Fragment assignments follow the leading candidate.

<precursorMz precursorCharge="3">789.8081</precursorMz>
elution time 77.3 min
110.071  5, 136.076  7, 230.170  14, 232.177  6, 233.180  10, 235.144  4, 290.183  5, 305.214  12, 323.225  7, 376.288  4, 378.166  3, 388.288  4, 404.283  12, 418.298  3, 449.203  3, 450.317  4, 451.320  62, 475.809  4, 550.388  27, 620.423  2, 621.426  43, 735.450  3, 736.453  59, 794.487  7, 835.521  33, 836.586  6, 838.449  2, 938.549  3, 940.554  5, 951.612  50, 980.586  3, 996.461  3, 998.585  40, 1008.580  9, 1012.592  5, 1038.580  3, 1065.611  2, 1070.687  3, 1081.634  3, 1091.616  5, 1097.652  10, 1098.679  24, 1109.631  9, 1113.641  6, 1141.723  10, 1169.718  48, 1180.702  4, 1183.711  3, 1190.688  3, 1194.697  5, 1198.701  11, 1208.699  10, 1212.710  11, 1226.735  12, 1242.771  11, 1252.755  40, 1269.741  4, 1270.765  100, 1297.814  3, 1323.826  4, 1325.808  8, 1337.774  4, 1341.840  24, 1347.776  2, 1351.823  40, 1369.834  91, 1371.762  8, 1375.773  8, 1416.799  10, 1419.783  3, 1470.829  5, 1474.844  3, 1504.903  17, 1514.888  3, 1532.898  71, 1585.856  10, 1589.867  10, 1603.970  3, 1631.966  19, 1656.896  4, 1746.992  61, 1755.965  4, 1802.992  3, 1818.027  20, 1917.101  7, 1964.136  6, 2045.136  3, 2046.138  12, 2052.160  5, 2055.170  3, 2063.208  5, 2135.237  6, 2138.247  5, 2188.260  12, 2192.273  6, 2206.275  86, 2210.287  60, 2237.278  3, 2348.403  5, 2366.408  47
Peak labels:
136.08: immonium Y
305.21: whole tag
376.29: a1
378.17: YVD internal
404.28: b1
449.20: YVDA internal
451.32: y1
550.39: y2
621.43: y3
736.45: y4
835.52: y5
836.59: b2
951.61: b3
998.59: y6
1070.69: a4
1097.65: y7
1098.68: b4
1141.72: a5
1169.72: b5
1198.70: y8
1242.77: a6
1252.76: b6-H2O
1269.74: y9
1270.77: b6
1341.84: a7
1351.82: b7-H2O
1369.83: b7
1416.80: y10
1504.90: a8
1514.89: b8-H2O
1532.90: b8
1603.97: a9
1631.97: b9
1746.99: b10
1818.03: b11
1917.10: b12
1964.14: y12
Interpretation: [+304.2071]-VK[+304.2071]DFATVYVDAVK[+304.2071] [very high, 99%]
PTMs: a TMTpro tag on the N-terminus, a TMTpro tag on K2 and a TMTpro tag on K13
Cleavages seen: 12 of 12
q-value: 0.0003
Protein: Apolipoprotein A-I (Apoa1, P04639)
Protein positions: 34-46
Species: Rattus norvegicus
Precursor neutral mass: 2366.402 Da

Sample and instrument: The sample was taken from Rattus norvegicus. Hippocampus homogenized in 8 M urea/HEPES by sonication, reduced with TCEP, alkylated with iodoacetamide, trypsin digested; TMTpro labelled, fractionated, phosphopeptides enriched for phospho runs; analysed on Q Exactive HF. The proteins underwent trypsin digestion. Note that the instrument was Q Exactive HF.